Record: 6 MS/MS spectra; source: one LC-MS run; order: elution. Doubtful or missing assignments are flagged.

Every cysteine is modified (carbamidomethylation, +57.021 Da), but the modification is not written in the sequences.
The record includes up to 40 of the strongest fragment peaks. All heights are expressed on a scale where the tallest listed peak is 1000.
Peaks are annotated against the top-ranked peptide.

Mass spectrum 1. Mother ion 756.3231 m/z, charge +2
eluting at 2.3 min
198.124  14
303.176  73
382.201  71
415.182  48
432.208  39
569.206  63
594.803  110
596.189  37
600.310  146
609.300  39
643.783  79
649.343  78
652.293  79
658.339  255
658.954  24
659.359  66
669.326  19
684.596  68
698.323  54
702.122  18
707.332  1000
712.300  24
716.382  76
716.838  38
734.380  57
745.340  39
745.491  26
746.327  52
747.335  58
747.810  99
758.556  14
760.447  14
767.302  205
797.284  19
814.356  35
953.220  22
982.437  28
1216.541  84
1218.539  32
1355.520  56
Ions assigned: 707.332 parent-H3PO4(2+), 767.302 y6, 600.310 y5, 747.810 parent-NH3(2+), 1216.541 y10, 303.176 y2, 745.340 b6, 814.356 b7-H3PO4, 982.437 y8, 669.326 y6-H3PO4, 198.124 b2-H3PO4
Peptide call: KS[Phospho]PHSKS[Phospho]PAEQR - 0.90
Mods: phosphorylation on S2 and phosphorylation on S7; Taxon: Homo sapiens; Order taken from the database: K1-S2, P3-H4, S5-K6, P8-E10, Q11-R12

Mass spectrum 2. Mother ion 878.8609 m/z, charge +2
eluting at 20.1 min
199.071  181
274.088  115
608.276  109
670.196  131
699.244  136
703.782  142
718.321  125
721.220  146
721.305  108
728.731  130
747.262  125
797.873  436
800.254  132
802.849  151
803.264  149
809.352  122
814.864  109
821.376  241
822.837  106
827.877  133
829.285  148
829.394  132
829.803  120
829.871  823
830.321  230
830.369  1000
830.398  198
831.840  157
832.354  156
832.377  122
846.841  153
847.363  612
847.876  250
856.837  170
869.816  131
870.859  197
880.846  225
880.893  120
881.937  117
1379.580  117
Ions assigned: 830.369 parent-H3PO4(2+)+i, 829.871 parent-H3PO4(2+)
Peptide call: S[Phospho]RASTDVEM[Oxidation]TSSAYR - 0.25; or SRAS[Phospho]TDVEM[Oxidation]TSSAYR - 0.05; or SRAST[Phospho]DVEM[Oxidation]TSSAYR - 0.05; or SRASTDVEM[Oxidation]TSS[Phospho]AYR - 0.05
The fragments leave the site open.

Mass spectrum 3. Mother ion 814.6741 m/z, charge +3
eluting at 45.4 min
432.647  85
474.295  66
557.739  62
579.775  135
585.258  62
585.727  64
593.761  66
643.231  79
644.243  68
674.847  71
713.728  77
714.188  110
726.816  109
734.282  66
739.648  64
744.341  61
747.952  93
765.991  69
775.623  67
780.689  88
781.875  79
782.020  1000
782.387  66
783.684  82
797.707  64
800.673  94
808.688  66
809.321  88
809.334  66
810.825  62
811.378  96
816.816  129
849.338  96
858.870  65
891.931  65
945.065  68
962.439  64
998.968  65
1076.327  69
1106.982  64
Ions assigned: 782.020 parent-H3PO4(3+), 579.775 y10(2+), 849.338 y7, 593.761 b11-H3PO4(2+), 808.688 parent-H2O(3+), 891.931 y16(2+), 585.727 b10(2+), 962.439 y8
Peptide call: DS[Phospho]FDDRGPSLNPVLDYDHGSR - 0.70; or DSFDDRGPS[Phospho]LNPVLDYDHGSR - 0.15
The fragments leave the site open.
Taxon: Homo sapiens

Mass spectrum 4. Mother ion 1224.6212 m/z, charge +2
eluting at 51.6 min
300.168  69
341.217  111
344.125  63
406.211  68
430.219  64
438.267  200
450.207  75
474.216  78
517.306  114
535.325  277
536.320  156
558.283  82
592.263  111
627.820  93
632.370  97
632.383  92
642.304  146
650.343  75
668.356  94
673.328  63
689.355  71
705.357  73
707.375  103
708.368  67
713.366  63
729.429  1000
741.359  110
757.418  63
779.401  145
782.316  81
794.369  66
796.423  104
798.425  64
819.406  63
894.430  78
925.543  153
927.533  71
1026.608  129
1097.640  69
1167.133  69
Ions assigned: 729.429 y7, 535.325 y5, 438.267 y4, 925.543 y9, 1026.608 y10, 341.217 y3, 796.423 b8-H3PO4, 668.356 b7-H3PO4, 632.383 y6, 1097.640 y11
Peptide call: TLSS[Phospho]PSLQTDGIAATPVPPPPPPK - 0.40; or T[Phospho]LSSPSLQTDGIAATPVPPPPPPK - 0.20; or TLS[Phospho]SPSLQTDGIAATPVPPPPPPK - 0.10; or TLSSPS[Phospho]LQTDGIAATPVPPPPPPK - 0.10
The fragments leave the site open.
Taxon: Homo sapiens

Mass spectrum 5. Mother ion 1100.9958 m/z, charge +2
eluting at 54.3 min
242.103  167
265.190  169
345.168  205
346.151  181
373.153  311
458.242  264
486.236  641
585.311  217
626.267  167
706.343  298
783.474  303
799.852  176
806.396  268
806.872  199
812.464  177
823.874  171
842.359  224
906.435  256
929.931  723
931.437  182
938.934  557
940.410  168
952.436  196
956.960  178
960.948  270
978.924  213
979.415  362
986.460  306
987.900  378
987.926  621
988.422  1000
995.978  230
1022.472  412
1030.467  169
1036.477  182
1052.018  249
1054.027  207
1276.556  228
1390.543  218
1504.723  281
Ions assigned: 988.422 y18(2+)+i, 486.236 internal PGSMI, 987.926 y18(2+), 938.934 y18-H3PO4(2+), 979.415 y18-NH3(2+), 373.153 internal PGSM, 706.343 y6, 1504.723 y14-H3PO4, 906.435 y8, 1052.018 parent-H3PO4(2+), 1390.543 y12, 978.924 y18-H2O(2+)
Peptide call: ILPGSMIVS[Phospho]SDDTVDSTIDR - 0.35; or ILPGSMIVSSDDT[Phospho]VDSTIDR - 0.30; or ILPGSMIVSS[Phospho]DDTVDSTIDR - 0.20
The fragments leave the site open.
Taxon: Homo sapiens

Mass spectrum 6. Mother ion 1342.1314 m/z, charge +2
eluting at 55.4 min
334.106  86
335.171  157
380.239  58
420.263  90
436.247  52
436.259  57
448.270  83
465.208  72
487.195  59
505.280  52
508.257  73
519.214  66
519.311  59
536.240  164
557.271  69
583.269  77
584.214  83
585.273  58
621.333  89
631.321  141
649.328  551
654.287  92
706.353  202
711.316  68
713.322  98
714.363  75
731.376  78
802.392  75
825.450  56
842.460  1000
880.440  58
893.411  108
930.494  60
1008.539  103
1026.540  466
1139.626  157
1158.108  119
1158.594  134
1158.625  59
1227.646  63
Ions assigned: 842.460 y8, 649.328 b7-H3PO4, 1026.540 y10, 706.353 b8-H3PO4, 536.240 b6-H3PO4, 1139.626 y11, 631.321 y6-NH3, 1158.108 y23(2+), 1008.539 y10-H2O, 654.287 internal PEACPV, 448.270 y4, 583.269 internal PPEAST, 465.208 b5-H3PO4, 519.311 y5
Peptide call: S[Phospho]NSPPALGPEACPVSLPSPPEASTLK - 0.55; or SNS[Phospho]PPALGPEACPVSLPSPPEASTLK - 0.35
The fragments leave the site open.
Taxon: Homo sapiens

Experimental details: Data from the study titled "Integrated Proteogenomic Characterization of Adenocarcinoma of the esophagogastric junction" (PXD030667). Species sampled: Homo sapiens. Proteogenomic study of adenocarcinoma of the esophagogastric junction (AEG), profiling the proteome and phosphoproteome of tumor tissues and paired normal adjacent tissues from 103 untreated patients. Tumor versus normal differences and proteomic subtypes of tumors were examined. Protease for the digest: trypsin. The instrument was autoflex.